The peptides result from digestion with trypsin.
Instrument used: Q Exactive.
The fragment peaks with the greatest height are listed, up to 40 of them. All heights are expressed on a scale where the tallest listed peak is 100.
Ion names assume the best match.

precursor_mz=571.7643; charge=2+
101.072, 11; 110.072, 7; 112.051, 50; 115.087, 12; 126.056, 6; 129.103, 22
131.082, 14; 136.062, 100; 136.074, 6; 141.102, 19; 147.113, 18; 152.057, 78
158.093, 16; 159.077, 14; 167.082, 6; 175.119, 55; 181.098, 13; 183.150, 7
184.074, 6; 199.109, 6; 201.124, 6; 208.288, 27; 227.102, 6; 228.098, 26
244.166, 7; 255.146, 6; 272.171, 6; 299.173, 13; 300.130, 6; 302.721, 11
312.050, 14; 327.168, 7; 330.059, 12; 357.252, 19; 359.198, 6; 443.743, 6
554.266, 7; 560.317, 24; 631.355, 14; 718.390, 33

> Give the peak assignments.
mz,ion
175.119,y1 +R
560.317,y5
631.355,y6 +A
718.390,y7 +S
159.077,b2 +SA
158.093,y1-17
443.743,y9-98^2+
228.098,b3-98
327.168,b4-98
131.082,a2
101.072,imm(Q)

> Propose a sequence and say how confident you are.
{"SAS[Phospho]VSAGSLQR": 0.98}

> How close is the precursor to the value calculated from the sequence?
Taking 571.7637 as the calculated m/z, the error equals +1.0 ppm.

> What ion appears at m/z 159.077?
Identity of m/z 159.077: b2 - the first 2 residues (SA), charge 1+.

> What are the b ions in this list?
b2.

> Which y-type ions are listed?
y1, y5, y6 and y7.